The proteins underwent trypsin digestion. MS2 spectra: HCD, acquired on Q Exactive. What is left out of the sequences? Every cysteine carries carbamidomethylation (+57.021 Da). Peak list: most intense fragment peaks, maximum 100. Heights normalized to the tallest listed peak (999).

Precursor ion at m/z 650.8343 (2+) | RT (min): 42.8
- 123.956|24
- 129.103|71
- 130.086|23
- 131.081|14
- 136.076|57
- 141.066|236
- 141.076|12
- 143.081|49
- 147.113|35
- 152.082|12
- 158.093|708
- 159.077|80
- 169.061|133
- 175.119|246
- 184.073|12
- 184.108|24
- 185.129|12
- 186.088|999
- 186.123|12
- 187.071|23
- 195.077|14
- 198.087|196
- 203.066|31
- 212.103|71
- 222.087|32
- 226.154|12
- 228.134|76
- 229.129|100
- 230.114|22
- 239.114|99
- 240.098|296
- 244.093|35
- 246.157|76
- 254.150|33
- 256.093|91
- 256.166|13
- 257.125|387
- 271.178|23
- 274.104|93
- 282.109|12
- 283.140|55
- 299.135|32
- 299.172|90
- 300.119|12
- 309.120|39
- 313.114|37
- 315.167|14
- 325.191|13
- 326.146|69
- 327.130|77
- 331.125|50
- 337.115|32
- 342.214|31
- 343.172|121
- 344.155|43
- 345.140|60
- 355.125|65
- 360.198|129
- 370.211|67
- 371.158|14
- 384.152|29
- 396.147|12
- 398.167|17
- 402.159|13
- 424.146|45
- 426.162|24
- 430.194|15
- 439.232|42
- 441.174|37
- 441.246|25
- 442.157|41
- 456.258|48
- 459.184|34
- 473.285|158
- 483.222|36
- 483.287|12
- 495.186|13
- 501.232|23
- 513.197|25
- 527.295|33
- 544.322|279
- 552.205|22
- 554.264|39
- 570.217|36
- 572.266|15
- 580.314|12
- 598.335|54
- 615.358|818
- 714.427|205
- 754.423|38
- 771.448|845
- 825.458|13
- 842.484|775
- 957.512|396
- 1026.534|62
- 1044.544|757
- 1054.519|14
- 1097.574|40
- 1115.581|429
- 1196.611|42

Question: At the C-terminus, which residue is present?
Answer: Residue: arginine (R).

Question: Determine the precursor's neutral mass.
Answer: Neutral mass: 1299.654 Da; formula: (m/z − 1.00728) × 2.

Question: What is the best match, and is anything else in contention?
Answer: NAASDAGVAALNAR (very strong)

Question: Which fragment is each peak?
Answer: 175.119 [y1]; 246.157 [y2]; 360.198 [y3]; 473.285 [y4]; 544.322 [y5]; 615.358 [y6]; 714.427 [y7]; 771.448 [y8]; 842.484 [y9]; 957.512 [y10]; 1044.544 [y11]; 1115.581 [y12]; 186.088 [b2]; 257.125 [b3]; 344.155 [b4]; 459.184 [b5]; 343.172 [y3-NH3]; 456.258 [y4-NH3]; 527.295 [y5-NH3]; 598.335 [y6-NH3]; 754.423 [y8-NH3]; 825.458 [y9-NH3]; 1026.534 [y11-H2O]; 1097.574 [y12-H2O]; 169.061 [b2-NH3]; 239.114 [b3-H2O]; 240.098 [b3-NH3]; 326.146 [b4-H2O]; 327.130 [b4-NH3]; 441.174 [b5-H2O]; 442.157 [b5-NH3]; 513.197 [b6-NH3]; 570.217 [b7-NH3]; 158.093 [a2]; 229.129 [a3]; 131.081 [int. AS-CO]; 141.066 [int. AS-H2O]; 143.081 [int. AA]; 159.077 [int. AS]; 185.129 [int. AL]; 187.071 [int. DA]; 203.066 [int. SD]; 212.103 [int. AAS-H2O]; 228.134 [int. LN]; 230.114 [int. AAS]; 244.093 [int. DAG]; 256.093 [int. ASD-H2O]; 256.166 [int. AAL]; 274.104 [int. ASD]; 299.172 [int. ALN]; 331.125 [int. SDAG]; 345.140 [int. AASD]; 370.211 [int. AALN]

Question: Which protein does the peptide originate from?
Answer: Formiminotransferase-cyclodeaminase family protein (TDE_0046, Q73RN9), residues 147 to 160.

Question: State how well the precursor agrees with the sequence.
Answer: That is an error of +0.7 ppm, since the calculated m/z is 650.8338.

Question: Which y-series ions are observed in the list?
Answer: y1, y2, y3, y4, y5, y6, y7, y8, y9, y10, y11 and y12.